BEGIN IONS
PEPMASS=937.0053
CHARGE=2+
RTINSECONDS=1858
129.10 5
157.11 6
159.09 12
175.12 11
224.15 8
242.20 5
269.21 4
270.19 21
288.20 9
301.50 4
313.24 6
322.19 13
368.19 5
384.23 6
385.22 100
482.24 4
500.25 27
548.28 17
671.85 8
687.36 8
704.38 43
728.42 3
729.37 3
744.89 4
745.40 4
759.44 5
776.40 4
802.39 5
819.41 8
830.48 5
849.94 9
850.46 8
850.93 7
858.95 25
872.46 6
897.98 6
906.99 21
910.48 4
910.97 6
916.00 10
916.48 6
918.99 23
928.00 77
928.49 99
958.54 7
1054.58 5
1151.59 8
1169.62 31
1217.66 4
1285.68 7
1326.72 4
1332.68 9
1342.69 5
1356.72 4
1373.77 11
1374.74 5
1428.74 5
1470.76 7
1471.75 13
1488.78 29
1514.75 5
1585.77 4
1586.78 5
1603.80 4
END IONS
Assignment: RLN[Deamidated]DVVVKEDRPEFR [99%]
Mods: deamidation on N3 | Molecular formula: C81H133N25O26 | Theoretical neutral mass: 1871.9854 Da | Backbone bonds with an ion: 9 of 14 | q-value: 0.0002 | Protein: Large ribosomal subunit protein uL30 (rpmD, A0ABY6IDS8) | Position in protein: 30-44 | Species: Streptomyces peucetius | Neutral mass: 1871.996 Da
Fragment assignments:
m/z 385.22: b3
m/z 928.49: precursor-NH3²⁺
m/z 928.00: precursor-H2O²⁺
m/z 704.38: y5
m/z 1169.62: b10
m/z 1488.78: y12
m/z 500.25: b4
m/z 858.95: y14²⁺
m/z 270.19: b2
m/z 548.28: y4
m/z 1471.75: y12-NH3
m/z 322.19: y2
m/z 175.12: y1
m/z 1373.77: y11
m/z 849.94: b14²⁺
m/z 819.41: y6
m/z 1151.59: b10-H2O
m/z 687.36: y5-NH3
m/z 1470.76: y12-H2O
m/z 157.11: y1-H2O
m/z 242.20: a2
m/z 1054.58: b9
m/z 1586.78: y13-NH3
m/z 368.19: b3-NH3
m/z 776.40: b13²⁺
m/z 1356.72: y11-NH3
m/z 745.40: y12²⁺ isotope
m/z 1603.80: y13
m/z 744.89: y12²⁺
m/z 482.24: b4-H2O

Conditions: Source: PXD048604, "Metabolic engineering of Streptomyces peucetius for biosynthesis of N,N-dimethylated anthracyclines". Source organism: Streptomyces peucetius subsp. caesius. Digestion enzyme: trypsin. MS/MS on Q Exactive HF, fragmentation by HCD.